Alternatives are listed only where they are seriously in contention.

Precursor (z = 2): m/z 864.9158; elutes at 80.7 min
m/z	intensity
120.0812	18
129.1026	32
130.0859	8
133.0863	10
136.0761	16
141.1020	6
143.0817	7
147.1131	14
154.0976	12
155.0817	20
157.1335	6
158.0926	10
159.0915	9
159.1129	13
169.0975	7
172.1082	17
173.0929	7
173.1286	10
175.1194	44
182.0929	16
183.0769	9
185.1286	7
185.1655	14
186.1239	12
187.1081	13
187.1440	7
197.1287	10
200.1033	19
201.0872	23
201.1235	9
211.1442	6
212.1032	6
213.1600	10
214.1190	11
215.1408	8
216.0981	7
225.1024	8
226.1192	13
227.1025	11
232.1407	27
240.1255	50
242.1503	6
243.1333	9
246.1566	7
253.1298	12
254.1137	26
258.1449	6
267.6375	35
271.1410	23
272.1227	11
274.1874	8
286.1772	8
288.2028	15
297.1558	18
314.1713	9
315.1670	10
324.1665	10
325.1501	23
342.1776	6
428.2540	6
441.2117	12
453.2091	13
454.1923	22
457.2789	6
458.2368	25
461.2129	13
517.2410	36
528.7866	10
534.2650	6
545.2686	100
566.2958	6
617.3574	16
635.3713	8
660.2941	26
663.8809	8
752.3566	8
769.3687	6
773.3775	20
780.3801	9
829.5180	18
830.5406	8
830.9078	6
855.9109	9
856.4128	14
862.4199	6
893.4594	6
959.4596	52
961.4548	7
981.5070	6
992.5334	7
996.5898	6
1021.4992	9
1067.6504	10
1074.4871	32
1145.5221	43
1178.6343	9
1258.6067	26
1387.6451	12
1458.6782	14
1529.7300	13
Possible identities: {"QAAAELADWIDSPEGR": "99%"}
Elemental formula: C74H113N21O27
Bonds covered: 13 of 15
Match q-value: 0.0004
Observed mass: 1727.817 Da
Order not shown by the fragments: Q1-A2, P13-E14
Fragment assignments:
- 175.1194: y1+
- 232.1407: y2+
- 458.2368: y4+
- 545.2686: y5+
- 660.2941: y6+
- 773.3775: y7+
- 959.4596: y8+
- 1074.4871: y9+
- 1145.5221: y10+
- 1258.6067: y11+
- 1387.6451: y12+
- 1458.6782: y13+
- 1529.7300: y14+
- 200.1033: b2+
- 271.1410: b3+
- 342.1776: b4+
- 158.0926: y1-NH3+
- 441.2117: y4-NH3+
- 182.0929: b2-H2O+
- 183.0769: b2-NH3+
- 253.1298: b3-H2O+
- 254.1137: b3-NH3+
- 324.1665: b4-H2O+
- 325.1501: b4-NH3+
- 453.2091: b5-H2O+
- 454.1923: b5-NH3+
- 566.2958: b6-H2O+
- 752.3566: b8-H2O+
- 172.1082: a2+
- 855.9109: prec-H2O++
- 143.0817: internal AA
- 157.1335: internal LA-CO
- 173.0929: internal AE-CO
- 185.1286: internal LA
- 201.0872: internal AE
- 214.1190: internal AAA
- 215.1408: internal EL-CO
- 227.1025: internal PE
- 243.1333: internal EL
- 272.1227: internal AAE
- 314.1713: internal AEL
- 159.0915: W immonium
- 856.4128: prec-H2O++ 13C

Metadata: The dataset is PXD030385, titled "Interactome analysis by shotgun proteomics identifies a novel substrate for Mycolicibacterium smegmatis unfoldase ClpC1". The specimen is from Mycolicibacterium smegmatis MC2 155. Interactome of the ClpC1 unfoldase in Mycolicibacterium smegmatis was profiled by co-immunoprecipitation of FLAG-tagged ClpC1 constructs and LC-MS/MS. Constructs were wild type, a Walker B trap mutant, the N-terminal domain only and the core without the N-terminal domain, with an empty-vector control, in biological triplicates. Sample details: strain: MC2155; treatment: anti-FLAG co-immunoprecipitation. Proteins were subjected to digestion with trypsin. Note that the instrument was Q Exactive.